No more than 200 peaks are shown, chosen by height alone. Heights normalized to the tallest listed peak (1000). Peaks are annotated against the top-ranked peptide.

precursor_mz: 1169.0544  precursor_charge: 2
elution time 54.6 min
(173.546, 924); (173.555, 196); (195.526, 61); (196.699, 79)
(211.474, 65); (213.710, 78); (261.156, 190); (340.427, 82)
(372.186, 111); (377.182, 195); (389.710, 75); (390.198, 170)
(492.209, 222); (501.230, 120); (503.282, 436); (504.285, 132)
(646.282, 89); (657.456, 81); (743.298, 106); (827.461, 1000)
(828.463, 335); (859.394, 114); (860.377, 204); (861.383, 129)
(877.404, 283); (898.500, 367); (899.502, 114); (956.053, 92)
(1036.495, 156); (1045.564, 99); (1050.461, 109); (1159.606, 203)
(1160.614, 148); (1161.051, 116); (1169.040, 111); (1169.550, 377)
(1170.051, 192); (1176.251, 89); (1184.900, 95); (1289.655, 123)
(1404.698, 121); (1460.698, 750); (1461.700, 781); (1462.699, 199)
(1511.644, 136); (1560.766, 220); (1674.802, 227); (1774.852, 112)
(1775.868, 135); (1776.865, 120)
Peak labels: 261.156 y2+ +NK; 390.198 y3+ +E; 503.282 y4+ +L; 827.461 y7+ +PNI; 898.500 y8+ +A; 1045.564 y9+ +F; 1159.606 y11+ +GG; 1460.698 y14+ +GDE; 1774.852 y17+ +TNV; 377.182 b3+ +YGK(fo); 492.209 b4+ +D; 877.404 b8+; 372.186 y3-H2O+; 646.282 b6-H2O+; 859.394 b8-H2O+; 860.377 b8-NH3+; 504.285 y4+ 13C; 828.463 y7+ 13C; 861.383 b8-NH3+ 13C; 899.502 y8+ 13C; 1160.614 y11+ 13C; 1461.700 y14+ 13C; 1462.699 y14+ 13C2; 1775.868 y17+ 13C; 1776.865 y17+ 13C2
Putative IDs:
1. YGK(fo)DATNVGDEGGFAPNILENK	70%
2. (fo)-YGKDATNVGDEGGFAPNILENK	20%
Localization is not certain.
Protein: Alpha-enolase (Eno1, P17182); Position in protein: 200-221; Protein's organism: Mus musculus; Observed mass: 2336.094 Da

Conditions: Source organism: Mus musculus. Sample details: material: macrophage protein extract; treatment: LPS stimulation overnight; dose: 500 ng/ml LPS; extract: immunoprecipitation with biotinylated monoclonal antibody. Cleavage enzyme: trypsin. Instrument: Orbitrap Fusion Lumos; fragmentation: HCD.